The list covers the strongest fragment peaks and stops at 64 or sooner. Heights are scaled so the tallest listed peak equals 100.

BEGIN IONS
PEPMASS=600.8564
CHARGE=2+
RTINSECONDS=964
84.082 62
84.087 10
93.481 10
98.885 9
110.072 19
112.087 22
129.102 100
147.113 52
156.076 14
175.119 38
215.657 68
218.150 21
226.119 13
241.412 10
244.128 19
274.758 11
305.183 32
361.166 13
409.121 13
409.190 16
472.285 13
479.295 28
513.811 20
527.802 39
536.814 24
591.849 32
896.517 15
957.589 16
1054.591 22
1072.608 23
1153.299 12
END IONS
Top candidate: KDKSRAPISAK
Match probability: 99%
Formula: C51H93N17O16 | Theoretical neutral mass: 1199.6986 Da | Intensity explained: 65% | Neutral mass: 1199.698 Da | Order not fixed by the main ion series: K3-I8
Annotated peaks: imm. K-NH3 = 84.082 | imm. R-NH3 = 112.087 | y1-H2O+ = 129.102 | y1+ = 147.113 | y2+ = 218.150 | b2-H2O+ = 226.119 | b2+ = 244.128 | y3+ = 305.183 | y9++ = 479.295 | b10++ = 527.802 | y10++ = 536.814 | precursor-H2O++ = 591.849 | b8+ = 896.517 | y9+ = 957.589 | b10+ = 1054.591 | y10+ = 1072.608

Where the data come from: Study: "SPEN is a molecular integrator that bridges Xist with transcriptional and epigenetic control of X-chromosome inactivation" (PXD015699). Sample: Mus musculus. The protease used was trypsin. Mass spectrometer Q Exactive HF-X, fragmentation HCD.